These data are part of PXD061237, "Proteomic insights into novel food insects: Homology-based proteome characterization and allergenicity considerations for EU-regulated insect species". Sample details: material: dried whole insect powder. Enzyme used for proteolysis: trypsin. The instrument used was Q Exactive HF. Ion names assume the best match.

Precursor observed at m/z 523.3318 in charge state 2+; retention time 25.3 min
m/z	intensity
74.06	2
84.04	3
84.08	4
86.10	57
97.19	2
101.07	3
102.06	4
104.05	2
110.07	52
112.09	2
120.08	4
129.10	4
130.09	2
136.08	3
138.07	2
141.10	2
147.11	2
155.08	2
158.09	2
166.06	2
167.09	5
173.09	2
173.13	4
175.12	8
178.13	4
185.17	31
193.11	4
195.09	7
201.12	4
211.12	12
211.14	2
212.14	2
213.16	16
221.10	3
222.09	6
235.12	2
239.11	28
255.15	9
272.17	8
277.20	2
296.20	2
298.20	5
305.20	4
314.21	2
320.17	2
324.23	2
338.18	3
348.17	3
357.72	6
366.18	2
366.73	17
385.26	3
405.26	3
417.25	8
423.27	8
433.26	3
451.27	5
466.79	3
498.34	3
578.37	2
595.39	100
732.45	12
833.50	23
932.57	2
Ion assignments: [(175.12, "y1"), (272.17, "y2"), (385.26, "y3"), (498.34, "y4"), (595.39, "y5"), (298.20, "y5++"), (732.45, "y6"), (366.73, "y6++"), (833.50, "y7"), (417.25, "y7++"), (932.57, "y8"), (466.79, "y8++"), (213.16, "b2"), (314.21, "b3"), (451.27, "b4"), (158.09, "y1-NH3"), (255.15, "y2-NH3"), (578.37, "y5-NH3"), (296.20, "b3-H2O"), (433.26, "b4-H2O"), (185.17, "a2"), (423.27, "a4"), (173.13, "int. VT-CO"), (201.12, "int. VT"), (211.12, "int. TH-CO"), (211.14, "int. PL"), (221.10, "int. TH-H2O"), (235.12, "int. HP"), (239.11, "int. TH"), (320.17, "int. VTH-H2O"), (324.23, "int. PLL"), (338.18, "int. VTH"), (74.06, "immonium T"), (86.10, "immonium L/I"), (110.07, "immonium H"), (112.09, "immonium R-NH3")]
Putative peptide: IVTHPLLPR (very strong, 99%)
Modifications: none | Formula: C49H84N14O11 | Theoretical neutral mass: 1044.6444 Da | Precursor error: +4.4 ppm | Explained intensity: 83% | Bond coverage: 8 of 8 | Precursor neutral mass: 1044.649 Da | Order not fixed by the main ion series: none